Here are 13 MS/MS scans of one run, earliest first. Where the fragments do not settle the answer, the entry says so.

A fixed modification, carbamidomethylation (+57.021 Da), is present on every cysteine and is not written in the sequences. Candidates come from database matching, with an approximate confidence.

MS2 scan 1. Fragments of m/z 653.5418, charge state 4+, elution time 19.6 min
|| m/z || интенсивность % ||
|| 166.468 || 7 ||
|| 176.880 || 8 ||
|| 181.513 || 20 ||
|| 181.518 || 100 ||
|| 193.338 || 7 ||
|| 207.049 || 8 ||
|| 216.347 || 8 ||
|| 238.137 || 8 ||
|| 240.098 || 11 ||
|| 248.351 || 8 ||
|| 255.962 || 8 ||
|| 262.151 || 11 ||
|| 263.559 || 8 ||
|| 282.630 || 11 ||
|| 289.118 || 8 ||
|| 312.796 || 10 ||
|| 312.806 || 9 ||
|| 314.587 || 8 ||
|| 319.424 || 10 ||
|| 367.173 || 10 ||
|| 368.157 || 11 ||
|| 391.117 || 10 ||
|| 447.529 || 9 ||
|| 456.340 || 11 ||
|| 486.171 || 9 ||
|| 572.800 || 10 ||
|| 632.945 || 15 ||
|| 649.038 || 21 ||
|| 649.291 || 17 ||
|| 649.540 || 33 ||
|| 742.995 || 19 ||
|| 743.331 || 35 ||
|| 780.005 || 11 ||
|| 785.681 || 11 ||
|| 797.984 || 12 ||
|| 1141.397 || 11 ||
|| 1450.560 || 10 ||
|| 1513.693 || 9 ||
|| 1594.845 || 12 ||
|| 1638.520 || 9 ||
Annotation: no ion series assigned
Best match: unknown
Precursor neutral mass: 2610.138 Da

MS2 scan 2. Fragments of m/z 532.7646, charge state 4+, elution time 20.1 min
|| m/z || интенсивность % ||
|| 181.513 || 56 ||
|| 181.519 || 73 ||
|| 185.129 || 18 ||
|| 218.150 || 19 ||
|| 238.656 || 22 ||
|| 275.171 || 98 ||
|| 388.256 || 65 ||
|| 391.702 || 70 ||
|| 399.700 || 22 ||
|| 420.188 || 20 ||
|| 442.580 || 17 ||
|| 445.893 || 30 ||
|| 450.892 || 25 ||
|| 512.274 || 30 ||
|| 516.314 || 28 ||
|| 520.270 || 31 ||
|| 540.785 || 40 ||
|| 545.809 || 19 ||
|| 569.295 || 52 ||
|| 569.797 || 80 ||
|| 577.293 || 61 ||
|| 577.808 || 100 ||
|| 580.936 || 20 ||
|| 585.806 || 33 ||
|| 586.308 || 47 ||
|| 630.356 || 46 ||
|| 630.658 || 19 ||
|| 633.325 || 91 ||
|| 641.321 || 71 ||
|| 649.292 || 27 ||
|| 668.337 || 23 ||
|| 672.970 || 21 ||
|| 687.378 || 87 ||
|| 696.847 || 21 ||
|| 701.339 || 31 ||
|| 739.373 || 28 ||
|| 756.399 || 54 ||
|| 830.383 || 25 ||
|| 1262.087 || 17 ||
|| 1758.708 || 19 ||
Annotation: no ion series assigned
Best match: not identified
Precursor neutral mass: 2127.029 Da

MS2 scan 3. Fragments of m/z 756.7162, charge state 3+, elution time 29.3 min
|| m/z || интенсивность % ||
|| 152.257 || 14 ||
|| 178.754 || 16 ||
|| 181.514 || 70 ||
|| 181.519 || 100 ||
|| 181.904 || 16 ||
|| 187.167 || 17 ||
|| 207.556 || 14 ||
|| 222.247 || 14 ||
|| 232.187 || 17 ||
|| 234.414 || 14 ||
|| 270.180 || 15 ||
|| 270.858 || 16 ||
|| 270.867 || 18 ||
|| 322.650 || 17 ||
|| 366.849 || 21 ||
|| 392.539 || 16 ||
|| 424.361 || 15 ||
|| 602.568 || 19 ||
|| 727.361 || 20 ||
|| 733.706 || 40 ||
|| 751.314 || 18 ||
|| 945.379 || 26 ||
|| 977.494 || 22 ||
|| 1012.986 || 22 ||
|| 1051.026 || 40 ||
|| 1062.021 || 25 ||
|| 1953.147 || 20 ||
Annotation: no ion series assigned
Best match: not identified
Precursor neutral mass: 2267.127 Da

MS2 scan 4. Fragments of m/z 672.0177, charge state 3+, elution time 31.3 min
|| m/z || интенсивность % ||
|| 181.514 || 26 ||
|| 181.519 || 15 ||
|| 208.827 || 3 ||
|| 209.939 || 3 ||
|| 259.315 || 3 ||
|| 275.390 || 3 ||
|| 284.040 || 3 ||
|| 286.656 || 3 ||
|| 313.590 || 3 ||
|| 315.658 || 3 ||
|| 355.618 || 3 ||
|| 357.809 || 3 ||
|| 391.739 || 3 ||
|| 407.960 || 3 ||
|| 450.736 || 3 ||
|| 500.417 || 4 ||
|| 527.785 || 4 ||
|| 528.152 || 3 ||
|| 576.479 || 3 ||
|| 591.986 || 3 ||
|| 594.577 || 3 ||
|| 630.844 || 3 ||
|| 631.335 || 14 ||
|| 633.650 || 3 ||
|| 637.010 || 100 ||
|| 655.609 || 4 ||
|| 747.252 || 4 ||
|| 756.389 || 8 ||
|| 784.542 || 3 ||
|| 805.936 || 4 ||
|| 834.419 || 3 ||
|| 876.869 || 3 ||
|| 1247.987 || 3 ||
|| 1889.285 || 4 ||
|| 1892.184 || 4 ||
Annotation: no ion series assigned
Best match: unassigned
Precursor neutral mass: 2013.031 Da

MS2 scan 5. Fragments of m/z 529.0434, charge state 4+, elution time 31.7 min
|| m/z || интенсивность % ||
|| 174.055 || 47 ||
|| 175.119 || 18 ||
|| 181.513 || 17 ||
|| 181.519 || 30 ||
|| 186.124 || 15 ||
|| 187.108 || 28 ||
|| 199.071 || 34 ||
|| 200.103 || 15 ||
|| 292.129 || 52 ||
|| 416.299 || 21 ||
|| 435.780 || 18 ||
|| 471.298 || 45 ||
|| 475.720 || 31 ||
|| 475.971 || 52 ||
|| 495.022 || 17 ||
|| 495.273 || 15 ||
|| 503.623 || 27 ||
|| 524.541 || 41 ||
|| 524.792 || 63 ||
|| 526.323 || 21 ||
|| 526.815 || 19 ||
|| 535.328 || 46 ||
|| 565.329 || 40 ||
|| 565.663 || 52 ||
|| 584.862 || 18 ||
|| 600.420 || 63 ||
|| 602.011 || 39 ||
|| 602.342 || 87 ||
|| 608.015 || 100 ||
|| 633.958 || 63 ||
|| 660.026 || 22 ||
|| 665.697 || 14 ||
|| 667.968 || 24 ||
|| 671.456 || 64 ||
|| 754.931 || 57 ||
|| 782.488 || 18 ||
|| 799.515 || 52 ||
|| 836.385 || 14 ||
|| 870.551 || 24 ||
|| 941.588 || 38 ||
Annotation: no ion series assigned
Best match: not identified
Precursor neutral mass: 2112.144 Da

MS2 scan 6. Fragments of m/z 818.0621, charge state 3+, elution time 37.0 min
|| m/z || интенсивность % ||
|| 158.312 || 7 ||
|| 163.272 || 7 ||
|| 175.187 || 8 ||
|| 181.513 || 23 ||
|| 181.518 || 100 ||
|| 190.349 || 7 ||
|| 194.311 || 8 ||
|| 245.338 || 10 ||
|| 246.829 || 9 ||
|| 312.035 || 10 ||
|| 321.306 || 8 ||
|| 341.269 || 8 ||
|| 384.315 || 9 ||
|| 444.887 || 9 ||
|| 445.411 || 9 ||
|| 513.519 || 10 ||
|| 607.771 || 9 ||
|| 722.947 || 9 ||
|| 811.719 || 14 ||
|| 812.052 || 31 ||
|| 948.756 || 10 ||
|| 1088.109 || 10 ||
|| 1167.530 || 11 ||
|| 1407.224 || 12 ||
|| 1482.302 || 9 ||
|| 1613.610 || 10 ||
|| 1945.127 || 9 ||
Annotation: no ion series assigned
Best match: no reliable match
Precursor neutral mass: 2451.164 Da

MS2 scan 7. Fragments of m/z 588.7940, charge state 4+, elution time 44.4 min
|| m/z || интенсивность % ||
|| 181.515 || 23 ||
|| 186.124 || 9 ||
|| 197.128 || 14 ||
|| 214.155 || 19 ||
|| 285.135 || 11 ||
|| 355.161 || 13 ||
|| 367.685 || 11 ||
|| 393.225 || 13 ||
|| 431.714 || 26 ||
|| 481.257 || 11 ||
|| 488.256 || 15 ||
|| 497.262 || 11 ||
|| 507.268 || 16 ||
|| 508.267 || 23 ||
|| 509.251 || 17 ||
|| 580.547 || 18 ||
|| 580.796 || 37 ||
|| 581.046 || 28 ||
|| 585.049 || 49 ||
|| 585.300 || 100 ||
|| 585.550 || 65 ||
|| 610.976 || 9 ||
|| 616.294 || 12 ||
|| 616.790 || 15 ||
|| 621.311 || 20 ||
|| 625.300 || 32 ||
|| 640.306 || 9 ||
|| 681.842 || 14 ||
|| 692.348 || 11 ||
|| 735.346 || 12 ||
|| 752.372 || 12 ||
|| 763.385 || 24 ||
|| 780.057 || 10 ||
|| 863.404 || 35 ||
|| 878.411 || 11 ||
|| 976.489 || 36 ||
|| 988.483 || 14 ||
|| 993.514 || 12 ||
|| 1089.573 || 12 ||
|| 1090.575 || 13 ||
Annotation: no ion series assigned
Best match: none found
Precursor neutral mass: 2351.147 Da

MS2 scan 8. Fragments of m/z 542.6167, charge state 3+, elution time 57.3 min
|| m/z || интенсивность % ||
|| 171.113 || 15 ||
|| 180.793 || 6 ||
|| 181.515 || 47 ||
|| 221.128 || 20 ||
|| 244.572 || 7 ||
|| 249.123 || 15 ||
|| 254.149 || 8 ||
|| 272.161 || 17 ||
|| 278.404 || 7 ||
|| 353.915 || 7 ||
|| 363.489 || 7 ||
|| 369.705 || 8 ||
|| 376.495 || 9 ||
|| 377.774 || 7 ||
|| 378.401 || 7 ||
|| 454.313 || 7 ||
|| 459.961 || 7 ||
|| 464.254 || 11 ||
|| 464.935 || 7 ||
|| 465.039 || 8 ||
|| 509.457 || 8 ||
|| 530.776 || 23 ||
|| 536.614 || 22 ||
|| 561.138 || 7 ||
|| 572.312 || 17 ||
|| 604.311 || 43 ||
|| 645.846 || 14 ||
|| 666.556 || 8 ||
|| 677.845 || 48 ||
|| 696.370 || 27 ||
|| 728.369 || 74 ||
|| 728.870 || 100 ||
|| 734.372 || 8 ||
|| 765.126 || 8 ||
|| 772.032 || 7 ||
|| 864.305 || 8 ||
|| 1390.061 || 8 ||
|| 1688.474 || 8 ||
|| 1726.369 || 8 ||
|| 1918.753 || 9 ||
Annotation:
- b2, 171.113
- b3-H2O, 254.149
- b3, 272.161
- p-H2O 3+, 536.614
- y11 2+, 677.845
- y12 2+, 728.369
- y12 2+ M+1, 728.870
Best match: GITYFLDRPDVMAK (prob. 0.60); or something else (prob. 0.40)
Precursor neutral mass: 1624.828 Da

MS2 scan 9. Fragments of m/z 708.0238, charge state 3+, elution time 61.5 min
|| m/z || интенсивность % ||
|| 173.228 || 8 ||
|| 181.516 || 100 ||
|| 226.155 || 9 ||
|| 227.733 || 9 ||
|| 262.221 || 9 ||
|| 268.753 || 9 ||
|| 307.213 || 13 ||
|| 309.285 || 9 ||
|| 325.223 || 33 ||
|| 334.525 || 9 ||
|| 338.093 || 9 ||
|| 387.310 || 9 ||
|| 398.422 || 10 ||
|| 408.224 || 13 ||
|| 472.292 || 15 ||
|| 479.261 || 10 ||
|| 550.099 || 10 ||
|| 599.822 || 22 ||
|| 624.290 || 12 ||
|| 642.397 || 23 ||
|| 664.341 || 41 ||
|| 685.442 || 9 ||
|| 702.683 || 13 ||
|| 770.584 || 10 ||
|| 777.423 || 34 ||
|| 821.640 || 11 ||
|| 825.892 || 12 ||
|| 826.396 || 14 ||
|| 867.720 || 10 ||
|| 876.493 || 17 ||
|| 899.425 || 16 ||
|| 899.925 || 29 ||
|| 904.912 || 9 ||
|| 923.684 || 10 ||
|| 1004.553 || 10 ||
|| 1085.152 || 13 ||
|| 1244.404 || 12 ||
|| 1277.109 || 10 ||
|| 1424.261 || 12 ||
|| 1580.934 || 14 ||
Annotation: no ion series assigned
Best match: not identified
Precursor neutral mass: 2121.050 Da

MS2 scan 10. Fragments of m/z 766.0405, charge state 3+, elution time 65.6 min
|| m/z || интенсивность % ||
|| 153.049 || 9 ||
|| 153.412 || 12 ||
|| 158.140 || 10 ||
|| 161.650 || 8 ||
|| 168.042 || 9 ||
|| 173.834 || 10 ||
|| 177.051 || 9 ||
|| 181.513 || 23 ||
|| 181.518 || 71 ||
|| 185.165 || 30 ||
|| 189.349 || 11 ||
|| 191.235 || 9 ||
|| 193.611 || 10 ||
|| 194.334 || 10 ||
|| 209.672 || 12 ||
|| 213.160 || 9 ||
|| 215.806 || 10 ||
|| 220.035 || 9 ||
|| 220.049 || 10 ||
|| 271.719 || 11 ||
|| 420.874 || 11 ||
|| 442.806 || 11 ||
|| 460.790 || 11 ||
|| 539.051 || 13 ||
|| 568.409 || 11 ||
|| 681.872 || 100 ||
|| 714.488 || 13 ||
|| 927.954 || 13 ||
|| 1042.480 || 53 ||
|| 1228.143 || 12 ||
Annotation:
- a2, 185.165
- b2, 213.160
- y11 2+, 681.872
- y17 2+, 1042.480
Best match: VIDDNFDDPRLTDYDTLLR (prob. 0.60); or something else (prob. 0.40)
Precursor neutral mass: 2295.100 Da

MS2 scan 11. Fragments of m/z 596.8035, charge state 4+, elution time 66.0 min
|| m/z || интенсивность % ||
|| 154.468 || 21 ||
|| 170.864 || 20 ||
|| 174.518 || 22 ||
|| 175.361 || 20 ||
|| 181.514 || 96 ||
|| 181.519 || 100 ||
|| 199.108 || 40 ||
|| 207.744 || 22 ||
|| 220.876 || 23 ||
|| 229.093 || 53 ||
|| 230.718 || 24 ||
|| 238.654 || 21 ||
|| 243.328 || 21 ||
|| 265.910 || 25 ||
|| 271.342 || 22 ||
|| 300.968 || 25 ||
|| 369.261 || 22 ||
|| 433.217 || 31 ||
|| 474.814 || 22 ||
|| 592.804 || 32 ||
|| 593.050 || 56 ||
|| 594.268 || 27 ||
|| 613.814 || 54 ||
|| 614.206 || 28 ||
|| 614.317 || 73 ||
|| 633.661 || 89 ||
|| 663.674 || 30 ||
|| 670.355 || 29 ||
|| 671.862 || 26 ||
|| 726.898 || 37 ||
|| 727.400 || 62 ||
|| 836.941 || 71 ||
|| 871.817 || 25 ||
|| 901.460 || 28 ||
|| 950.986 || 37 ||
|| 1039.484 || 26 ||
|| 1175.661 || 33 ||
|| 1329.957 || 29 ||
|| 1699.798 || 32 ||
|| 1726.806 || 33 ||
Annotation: no ion series assigned
Best match: not identified
Precursor neutral mass: 2383.185 Da

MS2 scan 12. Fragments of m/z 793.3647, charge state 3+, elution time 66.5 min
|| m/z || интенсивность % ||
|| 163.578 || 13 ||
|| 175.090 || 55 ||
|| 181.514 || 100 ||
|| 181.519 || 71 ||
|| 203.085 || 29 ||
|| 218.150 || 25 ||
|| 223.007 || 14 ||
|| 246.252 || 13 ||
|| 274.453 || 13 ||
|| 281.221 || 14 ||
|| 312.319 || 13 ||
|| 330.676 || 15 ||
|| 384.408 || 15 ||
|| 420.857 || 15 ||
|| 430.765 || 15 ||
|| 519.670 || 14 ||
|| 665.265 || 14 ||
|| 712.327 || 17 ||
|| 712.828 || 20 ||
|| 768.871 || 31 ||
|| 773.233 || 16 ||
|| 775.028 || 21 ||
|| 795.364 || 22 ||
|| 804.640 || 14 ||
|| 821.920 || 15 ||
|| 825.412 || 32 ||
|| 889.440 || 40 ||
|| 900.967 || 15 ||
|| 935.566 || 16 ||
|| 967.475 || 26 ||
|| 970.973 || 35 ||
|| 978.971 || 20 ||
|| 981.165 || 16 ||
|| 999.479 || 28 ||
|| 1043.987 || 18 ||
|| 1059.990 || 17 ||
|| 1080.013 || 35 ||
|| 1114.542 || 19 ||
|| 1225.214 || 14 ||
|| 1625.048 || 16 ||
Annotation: no ion series assigned
Best match: none found
Precursor neutral mass: 2377.072 Da

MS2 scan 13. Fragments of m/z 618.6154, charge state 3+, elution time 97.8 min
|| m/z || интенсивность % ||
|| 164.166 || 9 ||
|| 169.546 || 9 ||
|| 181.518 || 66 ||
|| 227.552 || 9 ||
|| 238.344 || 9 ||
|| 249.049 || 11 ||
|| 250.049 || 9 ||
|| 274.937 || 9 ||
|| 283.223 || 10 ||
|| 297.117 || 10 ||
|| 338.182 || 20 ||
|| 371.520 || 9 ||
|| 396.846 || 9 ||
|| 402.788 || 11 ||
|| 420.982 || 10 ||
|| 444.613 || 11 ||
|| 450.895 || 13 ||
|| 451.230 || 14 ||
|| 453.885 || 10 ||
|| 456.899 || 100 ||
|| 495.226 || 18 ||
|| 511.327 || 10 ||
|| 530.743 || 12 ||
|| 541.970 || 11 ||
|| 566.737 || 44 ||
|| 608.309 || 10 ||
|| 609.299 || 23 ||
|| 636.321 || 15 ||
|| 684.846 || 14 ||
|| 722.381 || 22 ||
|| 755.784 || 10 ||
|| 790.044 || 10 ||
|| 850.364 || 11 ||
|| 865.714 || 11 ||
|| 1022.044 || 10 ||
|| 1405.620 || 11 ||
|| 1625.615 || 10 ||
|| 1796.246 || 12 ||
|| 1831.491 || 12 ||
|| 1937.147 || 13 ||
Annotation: no ion series assigned
Best match: no confident match
Precursor neutral mass: 1852.824 Da

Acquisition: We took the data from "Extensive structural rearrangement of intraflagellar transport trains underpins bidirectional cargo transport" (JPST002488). In terms of species, the sample is from Chlamydomonas reinhardtii. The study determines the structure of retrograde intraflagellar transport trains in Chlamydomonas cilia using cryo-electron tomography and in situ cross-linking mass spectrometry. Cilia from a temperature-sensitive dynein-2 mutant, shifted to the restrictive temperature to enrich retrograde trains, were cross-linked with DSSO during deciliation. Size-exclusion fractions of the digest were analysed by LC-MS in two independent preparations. Sample details: strain: CC-4422 (dhc1b-3, mt+); genotype: dhc1b-3 temperature-sensitive dynein-2 heavy chain mutant; material: cilia; treatment: 34 °C for 10 hours, in situ DSSO cross-linking; medium: Tris-acetate-phosphate (TAP); extract: DSSO cross-linked peptides, size exclusion chromatography fraction; fraction: SEC C4. Protein cleavage by trypsin. For these measurements the instrument was Orbitrap Eclipse.